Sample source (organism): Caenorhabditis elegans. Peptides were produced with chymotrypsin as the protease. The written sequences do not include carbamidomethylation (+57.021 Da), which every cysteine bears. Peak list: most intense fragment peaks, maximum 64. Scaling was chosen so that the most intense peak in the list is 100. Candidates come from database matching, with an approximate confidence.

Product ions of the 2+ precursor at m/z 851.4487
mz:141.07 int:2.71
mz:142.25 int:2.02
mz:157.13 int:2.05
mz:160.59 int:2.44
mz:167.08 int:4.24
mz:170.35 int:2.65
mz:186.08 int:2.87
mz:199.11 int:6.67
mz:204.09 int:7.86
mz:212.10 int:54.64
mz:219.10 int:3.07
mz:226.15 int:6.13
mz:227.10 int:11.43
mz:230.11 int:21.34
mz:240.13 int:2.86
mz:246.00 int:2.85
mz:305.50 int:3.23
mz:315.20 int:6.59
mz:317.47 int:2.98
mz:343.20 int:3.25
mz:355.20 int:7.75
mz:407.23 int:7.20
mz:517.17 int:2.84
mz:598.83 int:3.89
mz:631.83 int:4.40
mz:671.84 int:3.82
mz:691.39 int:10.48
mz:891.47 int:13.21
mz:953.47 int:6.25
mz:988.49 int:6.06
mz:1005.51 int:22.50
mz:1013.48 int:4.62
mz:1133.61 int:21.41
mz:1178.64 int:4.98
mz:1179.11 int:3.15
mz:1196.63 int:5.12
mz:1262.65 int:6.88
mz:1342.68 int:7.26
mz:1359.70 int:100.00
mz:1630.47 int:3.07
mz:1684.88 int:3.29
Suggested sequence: ASALPEKNAEQRPKY
How sure: almost certain
Other candidates: nothing close
Share of listed intensity explained: 81%; Bond coverage: 8 of 14; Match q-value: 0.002; Protein match: Uncharacterized protein F44E2.8 (F44E2.8, P34438); Residues: 20-34; Organism: Caenorhabditis elegans; Stretches of unproven order: A1-A3, A9-E10, Q11-R12, P13-Y15
Identified fragments:
mz:141.07 int:2.71 <b2-18>
mz:142.25 int:2.02 <?>
mz:157.13 int:2.05 <?>
mz:160.59 int:2.44 <?>
mz:167.08 int:4.24 <?>
mz:170.35 int:2.65 <?>
mz:186.08 int:2.87 <?>
mz:199.11 int:6.67 <int PE-28>
mz:204.09 int:7.86 <?>
mz:212.10 int:54.64 <b3-18>
mz:219.10 int:3.07 <?>
mz:226.15 int:6.13 <int PK>
mz:227.10 int:11.43 <int PE>
mz:230.11 int:21.34 <b3>
mz:240.13 int:2.86 <?>
mz:246.00 int:2.85 <?>
mz:305.50 int:3.23 <?>
mz:315.20 int:6.59 <a4>
mz:317.47 int:2.98 <?>
mz:343.20 int:3.25 <b4>
mz:355.20 int:7.75 <int PEK>
mz:407.23 int:7.20 <y3>
mz:517.17 int:2.84 <?>
mz:598.83 int:3.89 <?>
mz:631.83 int:4.40 <y10^2>
mz:671.84 int:3.82 <y11-17^2>
mz:691.39 int:10.48 <y5>
mz:891.47 int:13.21 <y7>
mz:953.47 int:6.25 <?>
mz:988.49 int:6.06 <y8-17>
mz:1005.51 int:22.50 <y8>
mz:1013.48 int:4.62 <?>
mz:1133.61 int:21.41 <y9>
mz:1178.64 int:4.98 <?>
mz:1179.11 int:3.15 <?>
mz:1196.63 int:5.12 <?>
mz:1262.65 int:6.88 <y10>
mz:1342.68 int:7.26 <y11-17>
mz:1359.70 int:100.00 <y11>
mz:1630.47 int:3.07 <?>
mz:1684.88 int:3.29 <?>